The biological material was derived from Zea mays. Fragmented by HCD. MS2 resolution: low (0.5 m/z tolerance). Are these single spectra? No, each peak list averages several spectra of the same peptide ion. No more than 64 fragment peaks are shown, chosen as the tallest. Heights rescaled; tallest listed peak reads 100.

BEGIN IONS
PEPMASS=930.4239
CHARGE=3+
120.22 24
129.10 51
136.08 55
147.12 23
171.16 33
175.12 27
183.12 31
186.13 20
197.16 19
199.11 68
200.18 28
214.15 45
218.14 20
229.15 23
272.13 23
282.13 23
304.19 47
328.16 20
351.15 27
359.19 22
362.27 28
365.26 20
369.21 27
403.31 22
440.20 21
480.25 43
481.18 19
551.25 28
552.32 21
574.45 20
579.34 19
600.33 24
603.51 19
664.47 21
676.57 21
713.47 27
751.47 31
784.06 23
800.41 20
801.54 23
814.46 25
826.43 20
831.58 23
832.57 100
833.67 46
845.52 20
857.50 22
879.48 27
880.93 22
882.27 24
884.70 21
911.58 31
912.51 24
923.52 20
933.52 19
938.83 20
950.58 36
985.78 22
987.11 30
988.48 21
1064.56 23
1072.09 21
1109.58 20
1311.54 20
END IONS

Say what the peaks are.
120.22	imm F
129.10	y1-H2O
136.08	imm Y
147.12	y1
183.12	y3 2+
186.13	a2
197.16	b2-NH3
214.15	b2
218.14	y2
365.26	y3
480.25	y4
481.18	y4 iso1
551.25	y5
600.33	b6
664.47	y6
676.57	y13 2+
713.47	b7
751.47	y7
879.48	y8
911.58	b17-H2O 2+
933.52	y9-NH3
950.58	y9
988.48	b9-NH3
1064.56	y10

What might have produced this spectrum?
VNIDTGLYESC(cam)EGEGTNAQSLADFAK (almost certain, 99%)

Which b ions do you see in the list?
b2, b6 and b7.